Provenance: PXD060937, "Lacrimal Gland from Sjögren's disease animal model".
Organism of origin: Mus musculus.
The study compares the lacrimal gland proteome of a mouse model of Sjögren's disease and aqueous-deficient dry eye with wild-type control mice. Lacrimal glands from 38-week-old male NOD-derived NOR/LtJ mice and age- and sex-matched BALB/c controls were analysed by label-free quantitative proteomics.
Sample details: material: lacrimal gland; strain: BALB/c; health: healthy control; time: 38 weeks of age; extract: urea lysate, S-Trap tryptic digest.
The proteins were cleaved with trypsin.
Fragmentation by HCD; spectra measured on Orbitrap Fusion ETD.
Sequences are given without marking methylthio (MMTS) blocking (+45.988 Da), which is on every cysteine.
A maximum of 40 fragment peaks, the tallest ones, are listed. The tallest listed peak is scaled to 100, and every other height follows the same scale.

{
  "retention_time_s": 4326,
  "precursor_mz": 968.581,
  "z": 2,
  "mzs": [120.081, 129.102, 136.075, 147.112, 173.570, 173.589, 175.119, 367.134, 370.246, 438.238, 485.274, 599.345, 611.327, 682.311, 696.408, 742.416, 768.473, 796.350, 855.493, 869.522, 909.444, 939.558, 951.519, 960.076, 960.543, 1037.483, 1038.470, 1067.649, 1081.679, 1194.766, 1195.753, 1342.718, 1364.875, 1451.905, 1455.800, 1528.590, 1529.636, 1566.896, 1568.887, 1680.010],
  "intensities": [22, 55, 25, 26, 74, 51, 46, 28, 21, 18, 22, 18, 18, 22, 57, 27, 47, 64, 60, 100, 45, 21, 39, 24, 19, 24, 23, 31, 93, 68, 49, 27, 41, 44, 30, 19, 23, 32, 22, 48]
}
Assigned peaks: 175.12 (y1 +R), 768.47 (y7), 869.52 (y8 +T), 1081.68 (y10 +LV), 1194.77 (y11 +L), 1364.88 (y13 +GL), 1451.91 (y14 +S), 1566.90 (y15 +D), 1680.01 (y16 +L), 370.25 (b3 +KQL), 485.27 (b4 +D), 742.42 (b7 +SGL), 855.49 (b8 +L), 1067.65 (b10 +LV), 611.33 (b6-H2O), 960.08 (p-NH3(2+))
Likeliest peptide: KQLDSGLLLVTGPLVINR (99%)
Modifications: none
Explained intensity: 47%
Bonds covered: 9 of 17
From protein: Large ribosomal subunit protein eL6 (Rpl6, P47911)
Specificity: one end was not made by the enzyme
Residues the ladder does not order: K1-Q2, G6-L7, L9-V10, G12-N17